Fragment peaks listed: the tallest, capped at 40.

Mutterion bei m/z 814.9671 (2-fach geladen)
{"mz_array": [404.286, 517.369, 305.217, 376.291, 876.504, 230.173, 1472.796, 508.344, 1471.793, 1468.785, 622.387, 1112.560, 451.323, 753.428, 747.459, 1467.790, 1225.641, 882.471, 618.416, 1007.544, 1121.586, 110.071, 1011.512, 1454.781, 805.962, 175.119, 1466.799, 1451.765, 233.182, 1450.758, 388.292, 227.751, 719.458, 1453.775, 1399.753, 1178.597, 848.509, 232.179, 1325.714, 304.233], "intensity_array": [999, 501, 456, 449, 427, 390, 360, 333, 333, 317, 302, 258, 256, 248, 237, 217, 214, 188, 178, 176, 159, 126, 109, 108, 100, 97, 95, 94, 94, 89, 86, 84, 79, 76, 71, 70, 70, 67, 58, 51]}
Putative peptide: [+304.2071]-VITEEMNGK[+304.2071]
Confidence: 99%
Mods: a TMTpro tag on the N-terminus and a TMTpro tag on K9 | Elemental formula: C58[13C]14H123N13[15N]4O22S | Error: +5.9 ppm | Bonds covered: 8 of 8 | Species: Homo sapiens
Ion assignments: 305.217 = cleaved tag, 376.291 = a(1), 404.286 = b(1), 451.323 = y(1), 508.344 = y(2), 517.369 = b(2), 618.416 = b(3), 622.387 = y(3), 747.459 = b(4), 753.428 = y(4), 805.962 = parent-H2O++, 848.509 = a(5), 876.504 = b(5), 882.471 = y(5), 1007.544 = b(6), 1011.512 = y(6), 1112.560 = y(7), 1121.586 = b(7), 1225.641 = y(8)

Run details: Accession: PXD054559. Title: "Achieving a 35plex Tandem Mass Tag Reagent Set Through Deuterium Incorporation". Material from Homo sapiens was analysed. Sample details: material: cells. Enzyme: trypsin. Fragmentation: HCD.